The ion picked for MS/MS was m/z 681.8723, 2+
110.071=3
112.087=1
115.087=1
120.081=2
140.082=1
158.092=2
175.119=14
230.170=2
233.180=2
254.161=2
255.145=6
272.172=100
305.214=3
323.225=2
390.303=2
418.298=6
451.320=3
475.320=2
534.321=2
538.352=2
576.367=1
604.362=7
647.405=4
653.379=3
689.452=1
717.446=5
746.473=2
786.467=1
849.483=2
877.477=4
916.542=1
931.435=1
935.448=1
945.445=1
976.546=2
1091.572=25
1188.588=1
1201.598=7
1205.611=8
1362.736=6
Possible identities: {"[TMTpro]-LGELC[Carbamidomethyl]VDPR": "99%"}
Modifications: a TMTpro tag on the N-terminus and carbamidomethylation on C5
Chemical formula: C52[13C]7H100N14[15N]2O18S
Calculated mass: 1361.7298 Da
Precursor error: +0.2 ppm
Matched intensity: 79%
Backbone bonds with an ion: 8 of 8
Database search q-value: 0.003
Neutral mass: 1361.730 Da
Order not fixed by the main ion series: none
Peak annotations: 272.172 y2 | 1091.572 b7 | 175.119 y1 | 604.362 b3 | 418.298 b1 | 255.145 y2-17 | 1362.736 prec | 717.446 b4 | 877.477 b5 | 305.214 intact tag | 254.161 y2-18 | 390.303 a1 | 976.546 b6 | 475.320 b2 | 849.483 a5 | 158.092 y1-17 | 576.367 a3 | 689.452 a4 | 945.445 y8 | 112.087 R-17 immonium

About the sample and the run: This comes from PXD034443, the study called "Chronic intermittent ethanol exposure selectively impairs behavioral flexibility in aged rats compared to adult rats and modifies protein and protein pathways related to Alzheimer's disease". Sample origin: Rattus norvegicus. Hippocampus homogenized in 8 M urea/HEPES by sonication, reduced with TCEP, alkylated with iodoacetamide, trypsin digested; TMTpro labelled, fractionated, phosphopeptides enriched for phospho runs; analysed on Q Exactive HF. Conditions of this sample: material: hippocampus; time: aged (70 weeks old at start); tmt mix: ethanol gavage and water gavage rats; fraction: 24. The digesting enzyme was trypsin. MS instrument: Q Exactive HF.